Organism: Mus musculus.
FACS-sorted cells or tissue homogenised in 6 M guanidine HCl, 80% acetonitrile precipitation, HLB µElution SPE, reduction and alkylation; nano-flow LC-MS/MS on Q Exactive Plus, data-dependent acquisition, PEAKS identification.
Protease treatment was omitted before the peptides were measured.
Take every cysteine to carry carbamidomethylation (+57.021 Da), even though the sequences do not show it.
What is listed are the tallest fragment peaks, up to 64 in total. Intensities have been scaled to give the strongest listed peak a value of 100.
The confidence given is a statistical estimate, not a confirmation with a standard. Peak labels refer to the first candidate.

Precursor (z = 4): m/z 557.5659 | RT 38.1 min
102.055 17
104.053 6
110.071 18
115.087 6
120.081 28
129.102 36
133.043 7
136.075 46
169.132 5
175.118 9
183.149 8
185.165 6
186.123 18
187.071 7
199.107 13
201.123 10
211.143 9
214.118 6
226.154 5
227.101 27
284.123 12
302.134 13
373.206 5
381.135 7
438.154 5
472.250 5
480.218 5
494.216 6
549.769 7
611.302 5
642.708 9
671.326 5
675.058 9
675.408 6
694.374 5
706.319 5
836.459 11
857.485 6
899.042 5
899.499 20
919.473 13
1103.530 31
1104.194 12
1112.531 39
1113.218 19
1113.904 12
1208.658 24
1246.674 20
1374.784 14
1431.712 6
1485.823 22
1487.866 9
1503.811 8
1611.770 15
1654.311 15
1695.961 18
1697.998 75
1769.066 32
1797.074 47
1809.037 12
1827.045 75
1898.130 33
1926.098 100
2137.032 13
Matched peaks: y3 302.134; b8 919.473; b11 1246.674; b12 1374.784; b15 1697.998; b16 1797.074; b16^2+ 899.042; b17 1926.098; b17^3+ 642.708; b18^3+ 675.058; y2-18 187.071; y3-18 284.123; a2 169.132; a16 1769.066; imm(E) 102.055; imm(H) 110.071
Top hit: VPEHGRKDTIIKPLLVEPEG, 0.90
Mods: none | Formula: C100H167N27O30 | Error: -1.2 ppm | Backbone bonds with an ion: 7 of 19 | Protein match: Alpha-2-macroglobulin (A2M, Q7SIH1) | Taxon: Bos taurus | Measured neutral mass: 2226.234 Da | Residues whose order the peaks leave open: V1-D8, T9-I11, P13-L15, E19-G20